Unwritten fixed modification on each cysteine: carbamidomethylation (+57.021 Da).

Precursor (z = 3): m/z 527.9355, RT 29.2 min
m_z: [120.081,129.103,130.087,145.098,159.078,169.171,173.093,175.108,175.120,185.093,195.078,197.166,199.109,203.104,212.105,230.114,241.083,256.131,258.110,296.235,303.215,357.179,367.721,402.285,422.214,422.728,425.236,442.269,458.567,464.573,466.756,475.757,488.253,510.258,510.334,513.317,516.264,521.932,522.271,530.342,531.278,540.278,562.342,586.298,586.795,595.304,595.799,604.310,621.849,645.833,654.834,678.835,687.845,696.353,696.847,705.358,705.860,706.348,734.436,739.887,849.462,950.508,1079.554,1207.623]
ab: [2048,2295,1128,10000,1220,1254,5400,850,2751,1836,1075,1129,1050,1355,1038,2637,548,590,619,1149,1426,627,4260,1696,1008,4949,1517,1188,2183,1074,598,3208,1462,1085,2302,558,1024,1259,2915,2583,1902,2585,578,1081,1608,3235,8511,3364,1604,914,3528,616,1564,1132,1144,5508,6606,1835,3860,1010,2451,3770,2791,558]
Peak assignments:
| m/z | ion |
|---|---|
| 145.098 | a(2) |
| 595.799 | y(10)-NH3^2+ |
| 705.860 | y(12)^2+ M+1 |
| 705.358 | y(12)^2+ |
| 173.093 | b(2) |
| 367.721 | y(6)^2+ |
| 734.436 | y(6) |
| 950.508 | y(8) |
| 654.834 | y(11)^2+ |
| 604.310 | y(10)^2+ |
| 595.304 | y(10)-H2O^2+ |
| 475.757 | y(8)^2+ |
| 1079.554 | y(9) |
| 175.120 | y(1) |
| 230.114 | internal-TQ |
| 540.278 | y(9)^2+ |
| 530.342 | y(4) |
| 849.462 | y(7) |
| 120.081 | imm F |
| 531.278 | y(9)-H2O^2+ |
| 185.093 | internal-TT-H2O |
| 402.285 | y(3) |
| 425.236 | y(7)^2+ |
| 303.215 | y(2) |
| 203.104 | internal-TT |
| 521.932 | precursor-H2O^3+ |
| 696.847 | y(12)-NH3^2+ |
| 696.353 | y(12)-H2O^2+ |
| 212.105 | internal-TQ-H2O |
| 645.833 | y(11)-H2O^2+ |
| 175.108 | internal-TT-CO |
| 357.179 | b(4)-H2O |
| 258.110 | internal-QE |
| 466.756 | y(8)-H2O^2+ |
| 256.131 | b(3)-H2O |
| 513.317 | y(4)-NH3 |
| 1207.623 | y(10) |
Best candidate: TATTQETDGFQVKR
Confidence in the match: 0.99
Mods: none | Calculated mass: 1580.7794 Da | Precursor mass error: +3.3 ppm | Explained intensity: 71% | Cleavages seen: 11 of 13 | Source protein: SWI/SNF-related matrix-associated actin-dependent regulator of chromatin subfamily D member 1 (SMARCD1, Q96GM5) | Measured neutral mass: 1580.785 Da | Order not shown by the fragments: T1-A2, G9-F10

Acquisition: Sample origin: Homo sapiens. Proteolytic enzyme: trypsin. Fragment ions were generated by HCD.